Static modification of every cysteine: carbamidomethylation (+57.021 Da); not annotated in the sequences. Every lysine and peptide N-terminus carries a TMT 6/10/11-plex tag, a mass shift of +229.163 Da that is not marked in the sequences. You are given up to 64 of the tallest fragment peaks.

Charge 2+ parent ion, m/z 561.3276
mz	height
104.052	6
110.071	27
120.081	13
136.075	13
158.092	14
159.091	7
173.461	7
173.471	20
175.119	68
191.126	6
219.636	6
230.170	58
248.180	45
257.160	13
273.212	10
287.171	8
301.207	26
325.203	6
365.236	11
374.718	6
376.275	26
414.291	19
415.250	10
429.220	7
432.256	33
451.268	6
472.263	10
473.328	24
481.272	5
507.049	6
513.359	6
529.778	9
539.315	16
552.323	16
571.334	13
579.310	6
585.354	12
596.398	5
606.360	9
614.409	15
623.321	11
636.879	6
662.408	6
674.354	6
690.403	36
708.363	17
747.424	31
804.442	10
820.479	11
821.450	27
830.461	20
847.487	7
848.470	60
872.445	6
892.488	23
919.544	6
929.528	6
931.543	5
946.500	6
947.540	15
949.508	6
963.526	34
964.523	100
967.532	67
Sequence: ALFEGTVR, probability 99%
PTMs: only the fixed ones
Chemical formula: C48[13C]4H85N12[15N]O14
Calculated mass: 1120.6443 Da
Cleavages seen: 6 of 7
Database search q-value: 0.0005
Protein match: Endoplasmic reticulum-Golgi intermediate compartment protein (CTHT_0054620, G0SBS5)
Organism: Chaetomium thermophilum
Precursor neutral mass: 1120.641 Da
Annotation:
  175.119 y1+
  848.470 b6+
  230.170 whole tag
  690.403 b4+
  432.256 y4+
  747.424 b5+
  821.450 y7+
  301.207 b1+
  830.461 b6-H2O+
  414.291 b2+
  708.363 y6+
  552.323 precursor-H2O++
  947.540 b7+
  158.092 y1-NH3+
  257.160 y2-NH3+
  120.081 F immonium
  820.479 a6+
  273.212 a1+
  929.528 b7-H2O+
  919.544 a7+
  662.408 a4+

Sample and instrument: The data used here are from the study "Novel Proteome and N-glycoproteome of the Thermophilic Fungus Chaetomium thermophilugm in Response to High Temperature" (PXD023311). Sampled organism(s): Thermochaetoides thermophila. Conditions of this sample: strain: CGMCC 3.17990; material: mycelium; medium: CCM medium; time: 3 days growth; temperature: 30, 50 and 55 °C mixed in one TMT set; fraction: 13. Protease: trypsin. Instrument used: Q Exactive Plus. Fragmentation used: HCD.